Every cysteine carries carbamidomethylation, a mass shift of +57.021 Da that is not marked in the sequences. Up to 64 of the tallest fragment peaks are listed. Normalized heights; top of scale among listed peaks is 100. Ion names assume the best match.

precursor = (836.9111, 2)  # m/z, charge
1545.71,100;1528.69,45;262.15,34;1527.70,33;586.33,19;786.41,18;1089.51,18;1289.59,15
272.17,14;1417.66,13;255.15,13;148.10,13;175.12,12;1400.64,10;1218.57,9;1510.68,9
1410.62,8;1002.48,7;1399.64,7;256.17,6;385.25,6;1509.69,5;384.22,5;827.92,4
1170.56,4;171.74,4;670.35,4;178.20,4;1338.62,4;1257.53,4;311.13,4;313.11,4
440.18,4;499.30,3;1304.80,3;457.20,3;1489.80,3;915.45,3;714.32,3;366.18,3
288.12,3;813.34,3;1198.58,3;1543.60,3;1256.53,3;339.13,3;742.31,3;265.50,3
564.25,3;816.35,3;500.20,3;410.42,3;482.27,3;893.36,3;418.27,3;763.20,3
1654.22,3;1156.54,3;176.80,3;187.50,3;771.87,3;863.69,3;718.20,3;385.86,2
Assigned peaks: 175.12 (y(1) +R), 272.17 (y(2) +P), 385.25 (y(3) +L), 499.30 (y(4) +N), 586.33 (y(5) +S), 786.41 (y(7) +AE), 915.45 (y(8) +E), 1002.48 (y(9) +S), 1089.51 (y(10) +S), 1218.57 (y(11) +E), 1289.59 (y(12) +A), 1417.66 (y(13) +Q), 1545.71 (y(14) +Q), 256.17 (b(2) +(+28.03)-VQ), 384.22 (b(3) +Q), 255.15 (y(2)-NH3), 482.27 (y(4)-NH3), 1399.64 (y(13)-H2O), 1400.64 (y(13)-NH3), 1527.70 (y(14)-H2O), 1528.69 (y(14)-NH3), 827.92 (precursor-H2O^2), 288.12 (int(AES))
Peptide call: (+28.03)-VQQAESSEAESNLPR
Match probability: 0.90
Theoretical neutral mass: 1671.8064 Da | Bond coverage: 13 of 14 | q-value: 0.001 | Organism: Mus musculus | Stretches of unproven order: A9-E10

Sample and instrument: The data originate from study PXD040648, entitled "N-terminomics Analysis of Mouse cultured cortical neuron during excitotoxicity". The biological material was derived from Mus musculus. Conditions of this sample: strain: C57BL/6; material: primary cortical neurons (embryonic, 7 days in vitro); medium: neurobasal medium with B27; extract: N-terminal peptide enrichment (TAILS); fraction: fraction 1. The protease here was trypsin. For these measurements the instrument was LTQ Orbitrap and fragmentation was done by HCD.